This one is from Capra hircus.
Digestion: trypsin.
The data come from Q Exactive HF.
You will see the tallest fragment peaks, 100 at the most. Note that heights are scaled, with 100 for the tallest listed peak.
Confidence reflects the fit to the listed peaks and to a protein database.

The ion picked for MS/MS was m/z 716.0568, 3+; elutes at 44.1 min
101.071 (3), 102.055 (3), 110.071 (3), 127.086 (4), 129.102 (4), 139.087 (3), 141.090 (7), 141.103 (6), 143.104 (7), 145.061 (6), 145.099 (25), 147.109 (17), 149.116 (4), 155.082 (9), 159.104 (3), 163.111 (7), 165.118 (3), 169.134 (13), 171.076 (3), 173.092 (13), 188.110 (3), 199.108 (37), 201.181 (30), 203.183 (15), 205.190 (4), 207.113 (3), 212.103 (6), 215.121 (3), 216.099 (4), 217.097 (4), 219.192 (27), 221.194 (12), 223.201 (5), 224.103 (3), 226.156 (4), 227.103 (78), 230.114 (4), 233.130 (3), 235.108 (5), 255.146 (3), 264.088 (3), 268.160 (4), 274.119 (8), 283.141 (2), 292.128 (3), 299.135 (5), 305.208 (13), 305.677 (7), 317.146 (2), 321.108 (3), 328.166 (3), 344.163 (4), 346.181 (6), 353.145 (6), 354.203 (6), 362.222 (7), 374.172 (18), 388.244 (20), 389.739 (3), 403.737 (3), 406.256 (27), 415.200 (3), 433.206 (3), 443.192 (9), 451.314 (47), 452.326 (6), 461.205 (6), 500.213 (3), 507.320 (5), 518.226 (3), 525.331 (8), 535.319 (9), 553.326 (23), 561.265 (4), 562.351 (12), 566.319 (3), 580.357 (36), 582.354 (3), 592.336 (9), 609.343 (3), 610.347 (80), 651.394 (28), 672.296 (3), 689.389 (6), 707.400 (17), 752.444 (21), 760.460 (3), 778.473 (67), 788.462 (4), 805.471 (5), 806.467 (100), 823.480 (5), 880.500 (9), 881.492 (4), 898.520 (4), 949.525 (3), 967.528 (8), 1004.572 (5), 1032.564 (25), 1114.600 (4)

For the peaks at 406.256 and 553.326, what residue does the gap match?
The match is phenylalanine (F): gap 147.070, residue mass 147.068.

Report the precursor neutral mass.
Take the m/z, subtract 1.00728, multiply what remains by 3, and you get 2145.149 Da.

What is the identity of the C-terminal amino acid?
K (lysine).

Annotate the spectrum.
451.31 y1 | 580.36 y2 | 651.39 y3 | 752.44 y4 | 823.48 y5 | 880.50 y6 | 967.53 y7 | 1114.60 y8 | 406.26 b1 | 553.33 b2 | 610.35 b3 | 707.40 b4 | 806.47 b5 | 1032.56 b7 | 562.35 y2-H2O | 805.47 y5-H2O | 949.53 y7-H2O | 535.32 b2-H2O | 592.34 b3-H2O | 689.39 b4-H2O | 788.46 b5-H2O | 525.33 a2 | 582.35 a3 | 778.47 a5 | 1004.57 a7 | 127.09 int. GP-CO | 145.06 int. SG | 155.08 int. GP | 173.09 int. AT | 199.11 int. PE-CO | 207.11 int. FS-CO | 212.10 int. GAT-H2O | 216.10 int. SGA | 217.10 int. FS-H2O | 227.10 int. PE | 230.11 int. GAT | 235.11 int. FS | 274.12 int. FSG-H2O | 292.13 int. FSG | 317.15 int. SGAT | 374.17 int. PEF | 518.23 int. PEFSG | 102.06 Imm-E | 305.21 whole tag

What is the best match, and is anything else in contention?
(itraq8)-TFGPVPEFSGATAEK(itraq8)
ID confidence: confident
Alternative assignments: -

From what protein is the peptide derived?
L-gulonate 3-dehydrogenase (CRYL1, A0A452FC66), residues 268 to 282 (other genes whose proteins hold it: 2).

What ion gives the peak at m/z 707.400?
m/z 707.400: b4, the first 4 residues (TFGP), charge 1+.

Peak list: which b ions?
b1, b2, b3, b4, b5 and b7.

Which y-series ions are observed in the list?
y1, y2, y3, y4, y5, y6, y7 and y8.